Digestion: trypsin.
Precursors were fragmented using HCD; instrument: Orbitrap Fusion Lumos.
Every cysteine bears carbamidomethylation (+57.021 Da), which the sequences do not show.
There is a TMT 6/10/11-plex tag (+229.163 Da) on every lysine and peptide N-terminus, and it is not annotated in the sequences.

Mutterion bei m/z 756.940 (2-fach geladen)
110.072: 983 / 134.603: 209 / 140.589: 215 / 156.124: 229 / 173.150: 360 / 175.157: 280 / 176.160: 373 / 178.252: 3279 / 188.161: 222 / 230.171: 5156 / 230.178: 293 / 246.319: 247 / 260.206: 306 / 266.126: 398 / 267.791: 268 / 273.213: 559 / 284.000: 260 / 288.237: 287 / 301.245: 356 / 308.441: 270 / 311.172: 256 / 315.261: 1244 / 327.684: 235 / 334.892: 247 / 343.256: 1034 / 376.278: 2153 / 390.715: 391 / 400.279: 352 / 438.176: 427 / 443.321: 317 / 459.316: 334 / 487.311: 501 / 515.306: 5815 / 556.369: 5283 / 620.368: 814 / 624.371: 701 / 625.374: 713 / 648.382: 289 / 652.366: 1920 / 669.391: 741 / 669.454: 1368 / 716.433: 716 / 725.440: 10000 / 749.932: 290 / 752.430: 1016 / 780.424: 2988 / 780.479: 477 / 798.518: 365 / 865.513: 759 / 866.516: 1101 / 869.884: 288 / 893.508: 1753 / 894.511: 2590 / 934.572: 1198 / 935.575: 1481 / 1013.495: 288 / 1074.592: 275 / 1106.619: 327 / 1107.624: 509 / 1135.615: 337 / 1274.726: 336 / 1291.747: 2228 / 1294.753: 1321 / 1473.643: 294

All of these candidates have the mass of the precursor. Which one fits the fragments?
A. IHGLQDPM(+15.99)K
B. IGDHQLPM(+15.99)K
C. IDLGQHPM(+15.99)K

Option B: IGDHQLPM(+15.99)K. Matches among the b and y ions: 4 for A, 9 for B and 4 for C.

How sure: 99%
Peak assignments: b3 (515.306), y3-CH4SO (556.369), cleaved tag (230.171), b5 (780.424), y1 (376.278), b4 (652.366), b6 (893.508), y4-CH4SO (669.454), a1 (315.261), y6-CH4SO (934.572), b1 (343.256), a5 (752.430), Imm-H (110.072), y3 (620.368), a6 (865.513), y4-NH3 (716.433), a4 (624.371), a3 (487.311), int. GDHQ (438.176), b5^2 (390.715), b2 (400.279), y2-CH4SO (459.316), y8-CH4SO (1106.619)